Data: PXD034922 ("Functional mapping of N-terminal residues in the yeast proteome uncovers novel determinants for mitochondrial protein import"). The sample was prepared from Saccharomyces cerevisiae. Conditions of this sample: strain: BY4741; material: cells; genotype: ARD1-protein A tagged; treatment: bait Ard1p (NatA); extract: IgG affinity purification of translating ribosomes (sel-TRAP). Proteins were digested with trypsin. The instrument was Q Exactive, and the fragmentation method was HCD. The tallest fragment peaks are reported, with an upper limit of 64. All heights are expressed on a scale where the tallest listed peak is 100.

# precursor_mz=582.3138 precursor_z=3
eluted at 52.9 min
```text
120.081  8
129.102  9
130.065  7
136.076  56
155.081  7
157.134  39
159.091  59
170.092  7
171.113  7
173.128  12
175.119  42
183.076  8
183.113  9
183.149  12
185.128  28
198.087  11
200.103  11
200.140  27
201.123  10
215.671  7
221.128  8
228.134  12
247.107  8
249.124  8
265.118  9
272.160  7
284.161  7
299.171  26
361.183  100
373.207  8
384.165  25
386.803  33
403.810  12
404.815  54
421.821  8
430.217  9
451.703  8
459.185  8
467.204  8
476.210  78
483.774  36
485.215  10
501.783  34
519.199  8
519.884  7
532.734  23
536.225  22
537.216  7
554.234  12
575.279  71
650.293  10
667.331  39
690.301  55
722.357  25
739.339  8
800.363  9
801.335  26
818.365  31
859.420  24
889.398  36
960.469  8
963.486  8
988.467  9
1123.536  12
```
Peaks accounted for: 120.08 imm(F), 136.08 imm(Y), 157.13 a2, 175.12 y1, 185.13 b2, 299.17 b3, 430.22 y7(2+), 667.33 y11(2+), 722.36 y6, 859.42 y7, 960.47 y8, 1123.54 y9
Leading candidate: ALNLPIYTHFTAPMR, probability 0.99
Mods: none | Elemental formula: C81H125N21O20S | Error: +3.7 ppm | Bond coverage: 8 of 14 | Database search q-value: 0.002 | Observed mass: 1743.920 Da